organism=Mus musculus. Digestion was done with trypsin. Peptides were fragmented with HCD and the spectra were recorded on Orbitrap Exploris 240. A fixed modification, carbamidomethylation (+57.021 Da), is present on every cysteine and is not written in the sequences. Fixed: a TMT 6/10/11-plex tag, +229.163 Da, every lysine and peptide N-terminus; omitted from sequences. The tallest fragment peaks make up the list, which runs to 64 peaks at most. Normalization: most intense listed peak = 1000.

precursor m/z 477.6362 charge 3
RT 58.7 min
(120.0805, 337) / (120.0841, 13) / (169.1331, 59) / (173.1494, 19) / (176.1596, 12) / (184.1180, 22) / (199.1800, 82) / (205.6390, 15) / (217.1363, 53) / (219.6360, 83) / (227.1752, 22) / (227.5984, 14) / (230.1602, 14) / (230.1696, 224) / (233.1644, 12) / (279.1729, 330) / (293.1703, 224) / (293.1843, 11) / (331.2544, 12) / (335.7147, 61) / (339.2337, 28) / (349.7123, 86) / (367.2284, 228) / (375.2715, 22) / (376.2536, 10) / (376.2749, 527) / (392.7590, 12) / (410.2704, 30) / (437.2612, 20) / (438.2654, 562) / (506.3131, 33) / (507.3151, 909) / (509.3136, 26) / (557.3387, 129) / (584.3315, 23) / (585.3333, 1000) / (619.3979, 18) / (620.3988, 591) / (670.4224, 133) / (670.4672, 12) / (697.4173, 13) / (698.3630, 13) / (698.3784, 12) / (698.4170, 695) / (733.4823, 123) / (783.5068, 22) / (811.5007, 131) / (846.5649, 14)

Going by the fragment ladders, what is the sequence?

The precursor ion (m/z 477.6362, charge 3+) has a neutral mass of 1429.887 Da.

y ions, from the C-terminus, starting at water plus a proton (19.018):
y1 376.2749: +357.2571 = K(+229.16)
y2 507.3151: +131.0402 = M
y3 620.3988: +113.0837 = L/I
y4 733.4823: +113.0835 = L/I
y5 846.5649: +113.0826 = L/I
How far from the last y ion to MH+? 584.33 = an unresolved gap

b ions read from the N-terminal end; the starting point is a proton (1.007):
b1 367.2284: +366.2211 = H with the terminal +229.16
b2 438.2654: +71.0370 = A
b3 585.3333: +147.0679 = F
b4 698.4170: +113.0837 = L/I
b5 811.5007: +113.0837 = L/I
The gap from the last b ion to the whole peptide (MH+, less water) is 601.38, which corresponds to an unresolved gap

Peptide: HAFLILMK | calculated mass: 1429.889 Da. The ladders do not distinguish L from I.

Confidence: very strong
Ion assignments:
y1	376.2749
y2	507.3151
y3	620.3988
y4	733.4823
y5	846.5649
b1	367.2284
b1(2+)	184.1180
b2	438.2654
b2(2+)	219.6360
b3	585.3333
b3(2+)	293.1703
b4	698.4170
b4(2+)	349.7123
b5	811.5007
a1	339.2337
a2	410.2704
a3	557.3387
a4	670.4224
a5	783.5068
internal LI-CO	199.1800
internal LI	227.1752
imm F	120.0805
cleaved tag	230.1696